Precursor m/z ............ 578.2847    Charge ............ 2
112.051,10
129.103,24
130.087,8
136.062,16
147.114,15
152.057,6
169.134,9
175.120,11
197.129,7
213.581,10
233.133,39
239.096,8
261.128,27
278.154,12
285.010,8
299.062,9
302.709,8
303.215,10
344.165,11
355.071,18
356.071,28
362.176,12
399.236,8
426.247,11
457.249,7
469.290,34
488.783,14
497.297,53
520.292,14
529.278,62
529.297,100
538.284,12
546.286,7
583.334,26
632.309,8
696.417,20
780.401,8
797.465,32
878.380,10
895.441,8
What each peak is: y1 +R (175.120) | y2 +K (303.215) | y7 (895.441) | b2 +M(ox)L (261.128) | b3 +T (362.176) | y4-98 (469.290) | y5-98 (583.334) | y6-98 (696.417) | y7-98 (797.465) | y7-98^2 (399.236) | b2-64 (197.129) | b3-18 (344.165) | b4-18 (457.249) | a2 (233.133) | p-98^2 (529.297) | p-64^2 (546.286)
Likeliest peptide: M(ox)LTINPS(ph)KR [very high, 99%]
Mods: oxidation on M1 and phosphorylation on S7; Formula: C45H83N14O17PS; Theoretical neutral mass: 1154.5519 Da; Bonds covered: 4 of 8; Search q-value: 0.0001; Protein match: Calcium/calmodulin-dependent protein kinase type II subunit alpha (CAMK2A, Q9UQM7); Protein positions: 251-259; Taxon: Homo sapiens; Residues the ladder does not order: M1-L2, I4-S7

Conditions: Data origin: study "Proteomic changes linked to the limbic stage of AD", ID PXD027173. This one is from Homo sapiens. Experimental condition: material: brain tissue, perirhinal cortex; clinical group: Alzheimer's disease (Braak stage III-IV); extract: Fe(III)-IMAC phosphopeptide enrichment. Proteins were subjected to digestion with trypsin. MS instrument: Q Exactive HF | fragmentation: HCD.